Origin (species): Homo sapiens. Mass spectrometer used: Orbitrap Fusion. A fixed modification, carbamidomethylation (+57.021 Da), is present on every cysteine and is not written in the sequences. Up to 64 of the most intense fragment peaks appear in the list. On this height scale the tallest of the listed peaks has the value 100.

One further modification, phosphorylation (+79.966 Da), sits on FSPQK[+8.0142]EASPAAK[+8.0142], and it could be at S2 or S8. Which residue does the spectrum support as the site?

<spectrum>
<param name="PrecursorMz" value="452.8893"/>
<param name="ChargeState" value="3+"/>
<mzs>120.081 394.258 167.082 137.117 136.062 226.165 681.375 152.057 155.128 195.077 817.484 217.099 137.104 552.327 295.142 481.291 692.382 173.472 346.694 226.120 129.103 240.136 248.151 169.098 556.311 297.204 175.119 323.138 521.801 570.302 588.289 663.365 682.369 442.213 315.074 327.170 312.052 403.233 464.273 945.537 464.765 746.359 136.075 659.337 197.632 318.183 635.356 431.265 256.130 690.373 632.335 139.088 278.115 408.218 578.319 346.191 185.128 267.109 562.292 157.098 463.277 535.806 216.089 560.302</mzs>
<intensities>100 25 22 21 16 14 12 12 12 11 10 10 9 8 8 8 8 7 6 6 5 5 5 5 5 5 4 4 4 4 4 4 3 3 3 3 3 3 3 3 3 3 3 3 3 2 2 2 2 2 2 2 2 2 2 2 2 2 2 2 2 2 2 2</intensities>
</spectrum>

Supporting ion data: y(6)+ at 552.327, y(7)+ at 681.375 and y(8)+ at 817.484. Fit: S2, not S8. Site = S2; peptide = FS[+79.9663]PQK[+8.0142]EASPAAK[+8.0142].

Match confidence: confident, 99%
Peak assignments:
120.081: imm. F
137.117: y(1)-H2O+
155.128: y(1)+
169.098: internal-PA
197.632: y(4)++
217.099: b(2)-H3PO4+
226.120: internal-PQ
226.165: y(2)+
240.136: internal-PAA
256.130: internal-ASP
297.204: y(3)+
315.074: b(2)+
327.170: internal-ASPA
394.258: y(4)+
442.213: b(4)-H3PO4+
463.277: y(5)-H2O+
464.765: y(9)-NH3++
481.291: y(5)+
521.801: y(10)++
552.327: y(6)+
556.311: y(11)-H3PO4++
578.319: b(5)-H3PO4+
663.365: y(7)-H2O+
681.375: y(7)+
682.369: y(7)+ 13C
817.484: y(8)+
945.537: y(9)+